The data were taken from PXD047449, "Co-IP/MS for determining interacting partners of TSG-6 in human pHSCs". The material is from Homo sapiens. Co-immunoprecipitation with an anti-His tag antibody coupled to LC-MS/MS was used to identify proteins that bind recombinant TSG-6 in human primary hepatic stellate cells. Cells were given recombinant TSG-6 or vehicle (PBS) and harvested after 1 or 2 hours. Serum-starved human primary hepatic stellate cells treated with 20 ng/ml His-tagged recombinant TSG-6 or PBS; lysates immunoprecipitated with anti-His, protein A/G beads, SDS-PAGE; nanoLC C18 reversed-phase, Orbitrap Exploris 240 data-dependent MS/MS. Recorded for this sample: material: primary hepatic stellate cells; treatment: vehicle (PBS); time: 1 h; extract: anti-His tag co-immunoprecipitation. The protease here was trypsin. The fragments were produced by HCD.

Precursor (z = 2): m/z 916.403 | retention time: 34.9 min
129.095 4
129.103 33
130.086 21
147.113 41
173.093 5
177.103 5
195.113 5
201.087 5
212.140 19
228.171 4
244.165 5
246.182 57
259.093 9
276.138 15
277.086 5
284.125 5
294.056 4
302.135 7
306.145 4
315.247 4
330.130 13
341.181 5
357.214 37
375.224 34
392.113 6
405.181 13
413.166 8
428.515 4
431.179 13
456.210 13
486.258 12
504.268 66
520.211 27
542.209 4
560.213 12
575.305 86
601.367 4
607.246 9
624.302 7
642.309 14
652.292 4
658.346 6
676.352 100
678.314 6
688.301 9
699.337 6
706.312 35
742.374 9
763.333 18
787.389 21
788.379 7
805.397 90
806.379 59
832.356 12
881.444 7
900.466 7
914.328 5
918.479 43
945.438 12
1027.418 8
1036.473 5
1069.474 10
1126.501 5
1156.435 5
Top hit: KM[Oxidation]EDSVGC[Trioxidation]LETAEEVK
Estimated probability: 0.90
Share of listed intensity explained: 84% | Bonds covered: 14 of 15 | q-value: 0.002 | Protein match: Myosin-9 (MYH9, P35579) | Protein positions: 1372-1387 | Species: Homo sapiens | Measured neutral mass: 1830.791 Da | Residues whose order the peaks leave open: K1-M2
Fragment annotation: 129.103 (y1-H2O), 130.086 (y1-NH3), 147.113 (y1), 173.093 (internal TA), 201.087 (internal AE), 212.140 (b2-CH4SO), 228.171 (y2-H2O), 246.182 (y2), 259.093 (internal EE), 276.138 (b2), 277.086 (internal M[Oxidation]E), 284.125 (internal DSV-H2O), 302.135 (internal DSV), 330.130 (internal AEE), 341.181 (b3-CH4SO), 357.214 (y3-H2O), 375.224 (y3), 392.113 (internal M[Oxidation]ED), 405.181 (b3), 431.179 (internal EDSV), 456.210 (b4-CH4SO), 486.258 (y4-H2O), 504.268 (y4), 520.211 (b4), 575.305 (y5), 607.246 (b5), 642.309 (b6-CH4SO), 658.346 (y6-H2O), 676.352 (y6), 678.314 (a6), 688.301 (b6-H2O), 699.337 (b7-CH4SO), 706.312 (b6), 763.333 (b7), 787.389 (y7-H2O), 788.379 (y7-NH3), 805.397 (y7), 900.466 (y8-H2O), 914.328 (b8), 918.479 (y8), 1027.418 (b9), 1069.474 (y9), 1126.501 (y10)